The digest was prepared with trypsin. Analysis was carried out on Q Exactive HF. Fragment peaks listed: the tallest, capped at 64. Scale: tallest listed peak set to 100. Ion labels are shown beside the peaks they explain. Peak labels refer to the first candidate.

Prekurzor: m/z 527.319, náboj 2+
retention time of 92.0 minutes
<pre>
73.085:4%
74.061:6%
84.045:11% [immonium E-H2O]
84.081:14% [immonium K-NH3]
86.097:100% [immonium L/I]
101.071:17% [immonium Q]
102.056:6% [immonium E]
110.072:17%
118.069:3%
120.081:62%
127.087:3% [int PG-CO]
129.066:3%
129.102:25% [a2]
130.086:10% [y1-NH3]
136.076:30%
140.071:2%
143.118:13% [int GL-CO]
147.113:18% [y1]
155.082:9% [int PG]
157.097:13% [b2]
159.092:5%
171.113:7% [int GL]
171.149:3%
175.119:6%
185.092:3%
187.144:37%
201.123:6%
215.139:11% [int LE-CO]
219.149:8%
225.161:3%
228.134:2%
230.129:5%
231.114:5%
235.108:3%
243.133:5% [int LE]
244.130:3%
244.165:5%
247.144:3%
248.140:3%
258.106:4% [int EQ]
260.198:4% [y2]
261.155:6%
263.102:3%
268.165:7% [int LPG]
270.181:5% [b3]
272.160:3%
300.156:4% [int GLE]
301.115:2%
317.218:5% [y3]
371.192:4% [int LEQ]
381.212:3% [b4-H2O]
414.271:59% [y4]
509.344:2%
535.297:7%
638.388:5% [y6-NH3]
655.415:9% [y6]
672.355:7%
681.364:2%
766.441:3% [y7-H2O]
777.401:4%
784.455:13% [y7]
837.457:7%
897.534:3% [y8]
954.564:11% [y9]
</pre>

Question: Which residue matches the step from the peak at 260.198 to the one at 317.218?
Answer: The spacing comes out at 57.020. That corresponds to glycine (G), residue mass 57.021.

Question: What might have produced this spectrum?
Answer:
- VGLEQLPGLK (confidence 0.99)

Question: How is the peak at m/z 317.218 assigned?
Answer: m/z 317.218 represents y3, namely the last 3 residues (GLK), charge 1+.

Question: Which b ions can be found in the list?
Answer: b2 and b3.

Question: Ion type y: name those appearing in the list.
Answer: y1, y2, y3, y4, y6, y7, y8 and y9.